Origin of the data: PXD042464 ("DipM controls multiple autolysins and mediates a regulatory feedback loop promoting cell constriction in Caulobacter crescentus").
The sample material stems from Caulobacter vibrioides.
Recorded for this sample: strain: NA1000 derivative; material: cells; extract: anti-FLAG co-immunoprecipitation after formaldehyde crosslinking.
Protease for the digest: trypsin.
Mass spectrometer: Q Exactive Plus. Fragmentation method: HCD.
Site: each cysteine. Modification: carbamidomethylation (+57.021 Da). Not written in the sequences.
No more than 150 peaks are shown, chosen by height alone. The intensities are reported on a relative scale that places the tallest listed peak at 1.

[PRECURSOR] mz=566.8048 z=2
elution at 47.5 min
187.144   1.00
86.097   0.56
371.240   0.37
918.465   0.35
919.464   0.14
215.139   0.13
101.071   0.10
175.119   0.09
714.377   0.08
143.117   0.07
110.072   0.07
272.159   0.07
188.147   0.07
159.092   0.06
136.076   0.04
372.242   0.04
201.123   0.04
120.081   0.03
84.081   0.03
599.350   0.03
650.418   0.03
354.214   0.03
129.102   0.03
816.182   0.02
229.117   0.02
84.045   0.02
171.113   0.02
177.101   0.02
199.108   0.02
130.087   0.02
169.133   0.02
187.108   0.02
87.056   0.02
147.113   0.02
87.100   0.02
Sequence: TIGFDIDPVR
Conf.: very strong
Theoretical neutral mass: 1131.5924 Da
Error: +2.3 ppm
Cleavages seen: 6 of 9
From protein: 3-isopropylmalate dehydratase small subunit (leuD, B8GY65)
Location: 156-165
Protein's organism: Caulobacter vibrioides
Fragment annotation: 86.097 immonium L/I, 87.100 immonium L/I M+1, 120.081 immonium F, 143.117 internal IG-CO, 171.113 internal IG, 175.119 y1, 187.144 a2, 188.147 a2 M+1, 201.123 internal DI-CO, 215.139 b2, 229.117 internal DI, 272.159 b3, 354.214 y3-NH3, 371.240 y3, 372.242 y3 M+1, 599.350 y5, 714.377 y6, 918.465 y8, 919.464 y8 M+1